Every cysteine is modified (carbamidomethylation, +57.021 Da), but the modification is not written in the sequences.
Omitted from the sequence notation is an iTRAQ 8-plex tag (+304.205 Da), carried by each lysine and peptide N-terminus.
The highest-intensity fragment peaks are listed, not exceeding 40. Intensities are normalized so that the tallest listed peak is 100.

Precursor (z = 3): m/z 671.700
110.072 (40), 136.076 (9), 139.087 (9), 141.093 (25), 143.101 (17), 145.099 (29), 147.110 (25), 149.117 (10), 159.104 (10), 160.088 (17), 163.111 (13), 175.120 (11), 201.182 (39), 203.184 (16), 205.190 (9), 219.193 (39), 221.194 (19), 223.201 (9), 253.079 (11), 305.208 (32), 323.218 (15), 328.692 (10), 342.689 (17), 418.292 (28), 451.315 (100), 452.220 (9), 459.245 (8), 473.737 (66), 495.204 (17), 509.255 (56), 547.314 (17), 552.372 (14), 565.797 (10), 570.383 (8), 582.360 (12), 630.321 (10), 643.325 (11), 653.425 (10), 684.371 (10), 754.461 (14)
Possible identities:
  NQHFDALETTTK: 0.99
Modified residues: only the fixed ones; Chemical formula: C74[13C]14H141N23[15N]2O28; Share of listed intensity explained: 41%; Cleavages seen: 7 of 11; Protein: Spectrin beta chain (C7M84_024728, A0A423U089); Termini: one end was not made by the enzyme
Ions assigned:
110.072 40 imm H
136.076 9 ?
139.087 9 ?
141.093 25 ?
143.101 17 ?
145.099 29 ?
147.110 25 ?
149.117 10 ?
159.104 10 ?
160.088 17 ?
163.111 13 ?
175.120 11 ?
201.182 39 ?
203.184 16 ?
205.190 9 ?
219.193 39 ?
221.194 19 ?
223.201 9 ?
253.079 11 ?
305.208 32 ?
323.218 15 ?
328.692 10 ?
342.689 17 b_3^2
418.292 28 ?
451.315 100 y_1
452.220 9 ?
459.245 8 ?
473.737 66 b_5^2
495.204 17 ?
509.255 56 b_6^2
547.314 17 b_2
552.372 14 ?
565.797 10 b_7^2
570.383 8 ?
582.360 12 ?
630.321 10 b_8^2
643.325 11 ?
653.425 10 ?
684.371 10 b_3
754.461 14 y_4

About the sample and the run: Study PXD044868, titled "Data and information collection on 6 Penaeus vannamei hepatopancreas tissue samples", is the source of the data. Sample species: Penaeus vannamei. The sample: material: hepatopancreas; treatment: white spot syndrome virus infection; time: 12 h post infection. Cleavage enzyme: trypsin. Spectrometer: Q Exactive HF.